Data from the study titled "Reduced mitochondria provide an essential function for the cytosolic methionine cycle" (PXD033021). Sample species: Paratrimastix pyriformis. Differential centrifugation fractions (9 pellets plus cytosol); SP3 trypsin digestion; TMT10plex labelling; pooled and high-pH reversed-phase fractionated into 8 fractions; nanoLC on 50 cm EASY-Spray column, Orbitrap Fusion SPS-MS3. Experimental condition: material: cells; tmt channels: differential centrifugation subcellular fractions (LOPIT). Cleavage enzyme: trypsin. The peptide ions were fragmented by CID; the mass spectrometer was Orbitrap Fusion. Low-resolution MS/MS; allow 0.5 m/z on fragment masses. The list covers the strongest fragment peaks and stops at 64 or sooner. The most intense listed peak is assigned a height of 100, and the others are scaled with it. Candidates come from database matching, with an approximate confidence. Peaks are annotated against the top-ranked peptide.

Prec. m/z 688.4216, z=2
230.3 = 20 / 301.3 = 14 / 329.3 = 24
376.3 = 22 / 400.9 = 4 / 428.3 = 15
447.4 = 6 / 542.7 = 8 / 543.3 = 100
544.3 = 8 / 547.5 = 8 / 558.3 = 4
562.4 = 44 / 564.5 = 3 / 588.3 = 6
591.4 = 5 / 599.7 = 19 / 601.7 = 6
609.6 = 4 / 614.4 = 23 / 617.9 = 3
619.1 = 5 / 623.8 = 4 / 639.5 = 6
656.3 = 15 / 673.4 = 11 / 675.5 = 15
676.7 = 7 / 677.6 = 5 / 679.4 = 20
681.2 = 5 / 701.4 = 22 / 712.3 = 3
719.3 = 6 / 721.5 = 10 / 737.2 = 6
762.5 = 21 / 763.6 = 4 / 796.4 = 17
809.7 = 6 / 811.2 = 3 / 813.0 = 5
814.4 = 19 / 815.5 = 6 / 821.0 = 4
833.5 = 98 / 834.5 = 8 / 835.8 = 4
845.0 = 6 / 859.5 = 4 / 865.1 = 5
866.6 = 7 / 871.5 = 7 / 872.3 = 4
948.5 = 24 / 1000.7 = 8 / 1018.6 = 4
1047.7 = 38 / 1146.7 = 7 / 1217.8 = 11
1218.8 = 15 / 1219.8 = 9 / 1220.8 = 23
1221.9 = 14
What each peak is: a1 at 301.3 | b1 at 329.3 | y1 at 376.3 | b2 at 428.3 | b3 at 543.3 | y2 at 562.4 | b4 at 614.4 | y3 at 675.5 | precursor-H2O²⁺ at 679.4 | b5 at 701.4 | y4 at 762.5 | y4+i at 763.6 | b6 at 814.4 | y5 at 833.5 | y5+i at 834.5 | y6 at 948.5 | b7 at 1000.7 | y7 at 1047.7
Peptide matches:
1. [TMT6plex]-VVDASIWK[TMT6plex] | 0.99
Modifications: a TMT 6/10/11-plex tag on the N-terminus and a TMT 6/10/11-plex tag on K8
Protein match: Disheveled-associated activator of morphogenesis 1 (PAPYR_9395, A0ABQ8U8J3)
Protein positions: 147-154
Observed mass: 1374.829 Da